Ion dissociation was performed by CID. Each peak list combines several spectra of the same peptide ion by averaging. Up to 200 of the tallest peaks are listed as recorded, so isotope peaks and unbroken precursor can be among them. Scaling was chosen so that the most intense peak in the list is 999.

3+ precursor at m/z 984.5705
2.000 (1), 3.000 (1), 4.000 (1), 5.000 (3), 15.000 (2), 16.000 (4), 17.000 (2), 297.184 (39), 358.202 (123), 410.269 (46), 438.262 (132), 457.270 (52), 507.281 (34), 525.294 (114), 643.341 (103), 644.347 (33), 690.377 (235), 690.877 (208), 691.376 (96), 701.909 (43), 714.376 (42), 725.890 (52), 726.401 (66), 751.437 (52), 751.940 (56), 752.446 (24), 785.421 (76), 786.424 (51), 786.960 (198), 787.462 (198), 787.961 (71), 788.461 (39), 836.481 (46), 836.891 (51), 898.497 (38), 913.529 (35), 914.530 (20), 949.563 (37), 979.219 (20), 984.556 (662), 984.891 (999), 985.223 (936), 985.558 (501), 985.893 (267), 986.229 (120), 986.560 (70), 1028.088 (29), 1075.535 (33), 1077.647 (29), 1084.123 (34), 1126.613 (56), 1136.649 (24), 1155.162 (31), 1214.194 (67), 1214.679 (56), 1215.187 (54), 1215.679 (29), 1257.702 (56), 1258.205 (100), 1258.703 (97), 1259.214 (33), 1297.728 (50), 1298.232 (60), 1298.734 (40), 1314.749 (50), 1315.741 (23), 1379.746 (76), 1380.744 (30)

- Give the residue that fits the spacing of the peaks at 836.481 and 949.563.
  The two peaks differ by 113.082; this matches leucine or isoleucine (L/I), residue mass 113.084.

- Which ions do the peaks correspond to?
  y3	358.202
y4	457.270
y5	643.341
y6	714.376
y7	785.421
y8	898.497
y10	1126.613
y13	1379.746
y13²⁺	690.377
y14²⁺	725.890
y23²⁺	1214.194
y24²⁺	1257.702
b5	438.262
b6	525.294
b9	836.481
b10	949.563
b11	1077.647
b14²⁺	701.909
b15²⁺	751.437
b16²⁺	786.960
b19²⁺	913.529
b22²⁺	1084.123
b24²⁺	1155.162
b26²⁺	1297.728
b6-H2O	507.281
a5	410.269
parent³⁺	984.556
y5 13C	644.347
y13²⁺ 13C	690.877
y13²⁺ 13C2	691.376
y14²⁺ 13C	726.401
b15²⁺ 13C	751.940
b15²⁺ 13C2	752.446
y7 13C	786.424
b16²⁺ 13C	787.462
b16²⁺ 13C2	787.961
b16²⁺ 13C3	788.461
parent³⁺ 13C	984.891
parent³⁺ 13C2	985.223
parent³⁺ 13C3	985.558
y23²⁺ 13C	1214.679
y23²⁺ 13C2	1215.187
y23²⁺ 13C3	1215.679
y24²⁺ 13C	1258.205
y24²⁺ 13C2	1258.703
y24²⁺ 13C3	1259.214
b26²⁺ 13C	1298.232
b26²⁺ 13C2	1298.734
y13 13C	1380.744

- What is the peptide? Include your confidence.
  GPGLISPTILKPDIVAPGVDILAAWVPNK (highly likely) / PGGLISPTILKPDIVAPGVDILAAWVPNK (less likely)
The order of two neighbouring residues is in doubt.

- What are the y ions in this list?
  y3, y4, y5, y6, y7, y8, y10, y13, y14, y23 and y24.

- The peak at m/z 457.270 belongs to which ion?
  For m/z 457.270, the assignment is y4: the last 4 residues (VPNK), charge 1+.